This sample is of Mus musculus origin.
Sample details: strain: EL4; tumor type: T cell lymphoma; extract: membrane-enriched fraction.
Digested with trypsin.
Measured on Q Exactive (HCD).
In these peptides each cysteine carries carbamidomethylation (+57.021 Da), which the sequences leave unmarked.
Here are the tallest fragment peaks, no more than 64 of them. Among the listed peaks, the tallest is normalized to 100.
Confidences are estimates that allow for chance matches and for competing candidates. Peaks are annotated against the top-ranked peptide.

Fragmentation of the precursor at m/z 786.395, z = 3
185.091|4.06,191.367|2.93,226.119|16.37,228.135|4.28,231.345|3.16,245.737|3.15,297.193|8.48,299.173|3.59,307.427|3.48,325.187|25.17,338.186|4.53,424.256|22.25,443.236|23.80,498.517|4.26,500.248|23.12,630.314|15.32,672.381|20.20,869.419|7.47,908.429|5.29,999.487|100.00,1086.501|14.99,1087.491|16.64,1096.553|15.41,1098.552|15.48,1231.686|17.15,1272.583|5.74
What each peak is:
443.236	y4+
672.381	y6+
999.487	y9+
500.248	y9++
1098.552	y10+
226.119	b3+
325.187	b4+
424.256	b5+
869.419	b9+
1096.553	b11+
297.193	a4+
228.135	int IN
Top candidate: PGAVVIDCGINYVPDDTKPNGR
Match confidence: probable
Could also be: n/a
Mods: only the fixed ones; Formula: C101H161N29O34S; Calculated mass: 2356.1481 Da; Bonds covered: 9 of 21; Protein match: C-1-tetrahydrofolate synthase, cytoplasmic (Mthfd1, Q922D8); Position in protein: 229-250; Organism: Mus musculus; Measured neutral mass: 2356.163 Da